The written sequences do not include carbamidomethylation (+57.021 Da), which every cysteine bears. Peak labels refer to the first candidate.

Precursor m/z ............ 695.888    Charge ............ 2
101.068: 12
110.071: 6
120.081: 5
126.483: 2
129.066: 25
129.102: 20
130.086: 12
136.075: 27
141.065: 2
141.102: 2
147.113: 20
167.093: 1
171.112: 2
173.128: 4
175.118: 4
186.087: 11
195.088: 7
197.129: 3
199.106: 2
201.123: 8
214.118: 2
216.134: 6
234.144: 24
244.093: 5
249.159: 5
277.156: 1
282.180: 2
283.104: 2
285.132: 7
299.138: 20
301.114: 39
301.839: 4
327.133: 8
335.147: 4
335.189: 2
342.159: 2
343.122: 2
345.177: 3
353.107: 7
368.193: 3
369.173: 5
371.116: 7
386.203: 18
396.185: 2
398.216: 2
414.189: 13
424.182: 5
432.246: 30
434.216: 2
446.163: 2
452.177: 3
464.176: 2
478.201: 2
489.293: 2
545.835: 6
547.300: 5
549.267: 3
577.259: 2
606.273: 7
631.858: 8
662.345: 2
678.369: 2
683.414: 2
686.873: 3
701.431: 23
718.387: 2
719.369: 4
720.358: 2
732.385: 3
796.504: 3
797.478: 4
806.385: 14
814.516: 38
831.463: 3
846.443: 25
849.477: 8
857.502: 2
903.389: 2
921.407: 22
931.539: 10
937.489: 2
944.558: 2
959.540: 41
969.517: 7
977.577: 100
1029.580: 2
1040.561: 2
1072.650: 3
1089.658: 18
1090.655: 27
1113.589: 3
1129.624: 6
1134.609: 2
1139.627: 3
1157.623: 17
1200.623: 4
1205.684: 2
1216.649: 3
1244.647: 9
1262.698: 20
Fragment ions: y1 +K (147.11), y2 +S (234.14), y3 +T (335.19), y4 +P (432.25), y6 +RL (701.43), y7 +L (814.52), y8 +Y (977.58), y8(2+) (489.29), y9 +I (1090.66), y9(2+) (545.84), y10 +D (1205.68), y11 +G (1262.70), y11(2+) (631.86), b2 +GA (129.07), b3 +G (186.09), b4 +D (301.11), b6 +IY (577.26), b8 +LR (846.44), b9 +L (959.54), b11 +PT (1157.62), b12 +S (1244.65), y1-H2O (129.10), y1-NH3 (130.09), y2-H2O (216.13), y6-H2O (683.41), y7-H2O (796.50), y7-NH3 (797.48), y9-H2O (1072.65), b4-H2O (283.10), b5-H2O (396.19), b11-H2O (1139.63), a6 (549.27), a9 (931.54), precursor-H2O(2+) (686.87), internal PT-CO (171.11), internal PT (199.11), internal AGD (244.09), internal IY-CO (249.16), internal IY (277.16), Imm-Y (136.08)
Best match: GAGDIYLRLPTSK
Match confidence: 99%
PTMs: none; Calculated monoisotopic mass: 1389.7616 Da; Explained intensity: 66%; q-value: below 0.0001; Species: Sordaria macrospora

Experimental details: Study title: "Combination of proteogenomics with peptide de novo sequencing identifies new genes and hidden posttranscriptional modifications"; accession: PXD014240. The sample material stems from Sordaria macrospora. Experimental condition: strain: R19027 (wild type); genotype: wild type; genome: PRJNA391581; material: mycelium; time: 7 days; medium: BMM liquid medium; method: trypsin digestion, pH 8. The proteins had been digested by trypsin.